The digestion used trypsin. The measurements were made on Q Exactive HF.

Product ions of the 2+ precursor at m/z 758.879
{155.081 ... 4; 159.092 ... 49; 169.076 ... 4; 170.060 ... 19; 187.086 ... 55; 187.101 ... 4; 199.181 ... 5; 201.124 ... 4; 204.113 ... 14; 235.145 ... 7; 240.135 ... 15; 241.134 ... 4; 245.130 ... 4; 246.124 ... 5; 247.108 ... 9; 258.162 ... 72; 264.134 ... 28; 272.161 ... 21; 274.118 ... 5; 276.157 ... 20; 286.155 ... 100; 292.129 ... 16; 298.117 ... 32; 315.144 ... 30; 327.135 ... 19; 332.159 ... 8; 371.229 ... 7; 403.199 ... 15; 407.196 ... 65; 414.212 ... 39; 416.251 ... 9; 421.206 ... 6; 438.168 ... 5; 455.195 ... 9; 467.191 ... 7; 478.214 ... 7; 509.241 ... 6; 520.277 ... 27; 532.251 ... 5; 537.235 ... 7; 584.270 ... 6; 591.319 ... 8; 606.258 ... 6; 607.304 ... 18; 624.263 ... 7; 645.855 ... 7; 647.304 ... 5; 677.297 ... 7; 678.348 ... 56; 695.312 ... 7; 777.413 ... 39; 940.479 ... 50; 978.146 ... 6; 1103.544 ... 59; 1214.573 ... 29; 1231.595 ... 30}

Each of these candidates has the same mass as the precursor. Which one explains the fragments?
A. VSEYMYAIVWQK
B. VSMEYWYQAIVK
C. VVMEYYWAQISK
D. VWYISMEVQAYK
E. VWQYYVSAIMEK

Selected: E, VWQYYVSAIMEK. Matching b and y ions: 0 for A, 0 for B, 0 for C, 2 for D and 11 for E.

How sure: 99%
Fragment assignments: 276.157 is y2, 407.196 is y3, 520.277 is y4, 591.319 is y5, 678.348 is y6, 777.413 is y7, 940.479 is y8, 1103.544 is y9, 1231.595 is y10, 286.155 is b2, 414.212 is b3, 1214.573 is y10-NH3, 607.304 is y10-H2O(2+), 258.162 is a2, 245.130 is int IM, 264.134 is int QY-CO, 272.161 is int SAI, 292.129 is int QY, 315.144 is int WQ, 327.135 is int YY, 371.229 is int VSAI, 403.199 is int SAIM, 421.206 is int YVSA, 455.195 is int QYY, 159.092 is W immonium